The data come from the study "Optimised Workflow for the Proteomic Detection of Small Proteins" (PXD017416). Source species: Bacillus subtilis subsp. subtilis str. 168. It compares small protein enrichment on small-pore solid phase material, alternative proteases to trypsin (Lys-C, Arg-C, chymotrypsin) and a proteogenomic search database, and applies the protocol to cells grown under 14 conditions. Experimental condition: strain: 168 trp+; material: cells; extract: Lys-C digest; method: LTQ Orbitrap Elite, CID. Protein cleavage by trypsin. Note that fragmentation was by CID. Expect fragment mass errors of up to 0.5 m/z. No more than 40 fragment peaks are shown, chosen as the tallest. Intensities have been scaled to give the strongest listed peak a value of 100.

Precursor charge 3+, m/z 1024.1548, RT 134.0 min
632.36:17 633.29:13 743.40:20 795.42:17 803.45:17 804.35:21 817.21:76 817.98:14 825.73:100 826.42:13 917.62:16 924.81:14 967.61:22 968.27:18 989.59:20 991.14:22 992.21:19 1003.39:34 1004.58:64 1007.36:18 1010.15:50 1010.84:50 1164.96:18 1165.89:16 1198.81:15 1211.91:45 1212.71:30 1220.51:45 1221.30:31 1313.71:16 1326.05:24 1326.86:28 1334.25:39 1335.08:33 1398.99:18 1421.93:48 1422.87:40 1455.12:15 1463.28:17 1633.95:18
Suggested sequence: (+43.01)-QNGERDFVFNRGADALFTLEDIDQEK
Estimated confidence: 0.35
Fragment matches: y5 (632.36), b6 (743.40), y14 2+ (804.35), b14 2+ (825.73), b16 2+ (917.62), y17 2+ (968.27), y8 or b8 (989.59), b17 2+ (991.14), y20 2+ (1164.96), b21 2+ (1220.51), b23 2+ (1334.25), y12 (1421.93), y12 isotope (1422.87)